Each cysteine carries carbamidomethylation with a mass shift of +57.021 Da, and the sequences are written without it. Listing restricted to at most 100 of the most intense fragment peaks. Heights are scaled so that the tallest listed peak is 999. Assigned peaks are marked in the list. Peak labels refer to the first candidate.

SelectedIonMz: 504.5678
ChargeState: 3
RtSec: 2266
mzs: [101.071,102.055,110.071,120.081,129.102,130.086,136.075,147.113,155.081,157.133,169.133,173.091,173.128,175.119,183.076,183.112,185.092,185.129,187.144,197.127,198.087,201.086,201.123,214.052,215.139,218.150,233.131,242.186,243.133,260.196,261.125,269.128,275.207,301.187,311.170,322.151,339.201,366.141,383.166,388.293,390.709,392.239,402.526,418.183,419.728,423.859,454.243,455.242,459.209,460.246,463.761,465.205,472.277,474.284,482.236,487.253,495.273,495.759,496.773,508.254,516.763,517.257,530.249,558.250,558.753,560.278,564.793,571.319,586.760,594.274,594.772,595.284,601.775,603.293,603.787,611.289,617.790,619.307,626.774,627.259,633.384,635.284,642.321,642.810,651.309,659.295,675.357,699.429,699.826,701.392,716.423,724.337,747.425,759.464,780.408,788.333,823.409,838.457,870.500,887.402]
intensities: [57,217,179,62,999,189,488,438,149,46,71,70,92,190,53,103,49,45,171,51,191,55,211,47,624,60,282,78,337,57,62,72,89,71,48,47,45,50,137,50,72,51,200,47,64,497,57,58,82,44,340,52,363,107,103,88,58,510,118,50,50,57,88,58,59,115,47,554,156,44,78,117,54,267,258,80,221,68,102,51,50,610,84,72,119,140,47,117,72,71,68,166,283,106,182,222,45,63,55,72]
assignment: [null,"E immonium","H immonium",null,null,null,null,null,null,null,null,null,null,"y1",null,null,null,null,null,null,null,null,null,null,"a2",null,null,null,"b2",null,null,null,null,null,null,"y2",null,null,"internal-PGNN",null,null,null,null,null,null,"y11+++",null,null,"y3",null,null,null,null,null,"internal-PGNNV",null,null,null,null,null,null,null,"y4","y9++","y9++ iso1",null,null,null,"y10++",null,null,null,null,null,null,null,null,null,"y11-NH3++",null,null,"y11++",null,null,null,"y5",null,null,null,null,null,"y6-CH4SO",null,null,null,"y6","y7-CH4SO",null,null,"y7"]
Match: IEPGNNVEEAHM[Oxidation]R - 99%
Modifications: oxidation on M12; Explained intensity: 29%; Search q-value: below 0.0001; Precursor neutral mass: 1510.682 Da; Order taken from the database: I1-E2

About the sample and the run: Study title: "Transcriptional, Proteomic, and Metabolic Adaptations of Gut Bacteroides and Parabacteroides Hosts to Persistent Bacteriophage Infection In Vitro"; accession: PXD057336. The protein sample was treated with trypsin for digestion. The mass spectrometer used was Orbitrap Exploris 480, with HCD as the fragmentation method.